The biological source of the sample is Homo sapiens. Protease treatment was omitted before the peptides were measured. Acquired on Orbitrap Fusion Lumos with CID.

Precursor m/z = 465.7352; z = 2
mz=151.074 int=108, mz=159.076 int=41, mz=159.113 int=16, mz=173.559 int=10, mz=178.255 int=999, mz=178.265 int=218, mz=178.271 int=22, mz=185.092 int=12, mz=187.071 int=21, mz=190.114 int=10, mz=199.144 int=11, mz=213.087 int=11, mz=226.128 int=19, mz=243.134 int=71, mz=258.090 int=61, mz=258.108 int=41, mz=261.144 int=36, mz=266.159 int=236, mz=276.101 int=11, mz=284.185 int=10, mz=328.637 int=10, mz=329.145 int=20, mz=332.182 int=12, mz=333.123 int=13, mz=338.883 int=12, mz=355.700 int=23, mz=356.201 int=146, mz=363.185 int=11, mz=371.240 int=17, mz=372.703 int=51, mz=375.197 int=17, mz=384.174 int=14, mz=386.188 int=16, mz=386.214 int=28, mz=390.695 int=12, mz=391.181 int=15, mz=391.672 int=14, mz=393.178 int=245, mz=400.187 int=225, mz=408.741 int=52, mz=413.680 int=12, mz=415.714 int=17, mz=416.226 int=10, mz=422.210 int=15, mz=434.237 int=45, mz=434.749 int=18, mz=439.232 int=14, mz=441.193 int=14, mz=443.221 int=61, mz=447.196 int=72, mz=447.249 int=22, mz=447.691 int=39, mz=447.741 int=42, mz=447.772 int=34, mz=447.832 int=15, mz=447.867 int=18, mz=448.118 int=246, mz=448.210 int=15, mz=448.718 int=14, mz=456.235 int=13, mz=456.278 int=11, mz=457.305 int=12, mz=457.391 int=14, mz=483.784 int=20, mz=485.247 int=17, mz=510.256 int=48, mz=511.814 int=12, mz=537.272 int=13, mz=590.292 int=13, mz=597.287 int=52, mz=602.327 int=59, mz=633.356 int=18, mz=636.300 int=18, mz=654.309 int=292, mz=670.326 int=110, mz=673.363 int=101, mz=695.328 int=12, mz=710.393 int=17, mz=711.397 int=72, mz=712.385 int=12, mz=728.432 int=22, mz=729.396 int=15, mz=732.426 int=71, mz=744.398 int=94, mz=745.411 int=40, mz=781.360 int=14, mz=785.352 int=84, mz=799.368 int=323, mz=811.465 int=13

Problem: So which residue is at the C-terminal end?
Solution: Leucine or isoleucine, i.e. L/I.

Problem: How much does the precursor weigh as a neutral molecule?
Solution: 929.456 Da, from (m/z − 1.00728) × 2.

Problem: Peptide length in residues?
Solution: 9 amino acid residues.

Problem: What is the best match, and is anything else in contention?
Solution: DAAARNAEL (99%)

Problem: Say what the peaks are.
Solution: y2 (261.144), y3 (332.182), y5 (602.327), y6 (673.363), y7 (744.398), y7^2+ (372.703), b2 (187.071), b3 (258.108), b4 (329.145), b5 (485.247), b7 (670.326), b8 (799.368), b8^2+ (400.187), y2-H2O (243.134), b8-H2O (781.360), b8-H2O^2+ (391.181), b8-NH3^2+ (391.672), a2 (159.076)
Looks chimeric with: GSMGSFSEK, 2+, precursor 465.20. Ions: b3 (276.101), b4 (333.123), y3 (363.185), y4 (510.256), y5 (597.287), y6 (654.309), y7 (785.352)